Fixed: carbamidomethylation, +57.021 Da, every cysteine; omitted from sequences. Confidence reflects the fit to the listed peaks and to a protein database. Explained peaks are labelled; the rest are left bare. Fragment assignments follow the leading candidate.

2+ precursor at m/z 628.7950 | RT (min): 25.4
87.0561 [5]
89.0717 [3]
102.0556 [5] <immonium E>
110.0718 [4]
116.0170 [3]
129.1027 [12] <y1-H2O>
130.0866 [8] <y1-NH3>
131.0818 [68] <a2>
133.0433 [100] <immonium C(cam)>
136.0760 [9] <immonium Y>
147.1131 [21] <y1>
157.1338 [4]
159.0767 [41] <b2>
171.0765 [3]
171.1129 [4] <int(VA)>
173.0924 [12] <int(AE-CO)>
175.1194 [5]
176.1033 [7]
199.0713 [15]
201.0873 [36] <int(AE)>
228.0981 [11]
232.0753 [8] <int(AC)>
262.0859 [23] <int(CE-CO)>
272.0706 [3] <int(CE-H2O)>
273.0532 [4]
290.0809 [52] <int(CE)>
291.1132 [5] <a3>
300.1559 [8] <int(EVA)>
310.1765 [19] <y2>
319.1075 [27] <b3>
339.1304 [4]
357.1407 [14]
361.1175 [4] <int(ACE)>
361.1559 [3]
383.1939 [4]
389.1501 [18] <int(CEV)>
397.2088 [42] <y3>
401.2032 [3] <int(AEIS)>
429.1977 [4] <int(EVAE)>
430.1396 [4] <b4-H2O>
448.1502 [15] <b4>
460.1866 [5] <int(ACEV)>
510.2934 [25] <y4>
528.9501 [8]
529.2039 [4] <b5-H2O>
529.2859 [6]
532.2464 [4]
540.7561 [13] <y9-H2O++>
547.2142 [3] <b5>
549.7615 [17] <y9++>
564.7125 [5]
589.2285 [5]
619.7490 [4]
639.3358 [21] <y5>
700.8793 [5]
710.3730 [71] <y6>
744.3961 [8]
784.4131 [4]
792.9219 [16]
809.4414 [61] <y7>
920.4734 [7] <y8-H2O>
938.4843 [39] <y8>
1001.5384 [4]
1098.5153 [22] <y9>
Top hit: SACEVAEISYK [99%]
Mods: only the fixed ones
Molecular formula: C53H85N13O20S
Monoisotopic mass: 1255.5755 Da
Mass error: -0.0 ppm
Matched intensity: 84%
Protein: Catabolite activator protein (crp, A0A6L9JSV3)
Position in protein: 91-101
Organism: Photorhabdus laumondii
Order not shown by the fragments: S1-A2

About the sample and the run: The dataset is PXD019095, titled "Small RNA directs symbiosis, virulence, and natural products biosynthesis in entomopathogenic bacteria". The analysed material came from Photorhabdus laumondii. The peptides result from digestion with trypsin. MS used: Q Exactive.